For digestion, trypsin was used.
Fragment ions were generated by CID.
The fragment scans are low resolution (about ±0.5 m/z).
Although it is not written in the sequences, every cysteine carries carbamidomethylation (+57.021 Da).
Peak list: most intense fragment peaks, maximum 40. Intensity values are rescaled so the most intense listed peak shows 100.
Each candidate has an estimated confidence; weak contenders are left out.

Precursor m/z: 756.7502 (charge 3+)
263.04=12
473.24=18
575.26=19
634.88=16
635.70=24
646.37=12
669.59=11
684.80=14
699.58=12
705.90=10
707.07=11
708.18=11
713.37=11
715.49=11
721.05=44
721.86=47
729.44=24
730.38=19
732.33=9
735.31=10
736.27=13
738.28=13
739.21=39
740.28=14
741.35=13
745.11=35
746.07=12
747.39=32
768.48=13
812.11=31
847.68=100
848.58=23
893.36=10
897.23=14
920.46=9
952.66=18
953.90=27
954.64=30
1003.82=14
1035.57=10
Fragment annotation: b2+ 263.04, b5+ 575.26, y11++ 634.88, b6+ 646.37, b13++ or y19+++ 669.59, y14++ 768.48, y15++ 812.11, y16++ 847.68, y17++ 897.23, y18++ 953.90, y19++ 1003.82
Best hit: DFVNVASPLGVTHFLILSNPK
Confidence: 90%
Molecular formula: C106H166N26O29
Calculated monoisotopic mass: 2267.2314 Da
Error: -1.2 ppm
Matched intensity: 33%
Backbone bonds with an ion: 7 of 20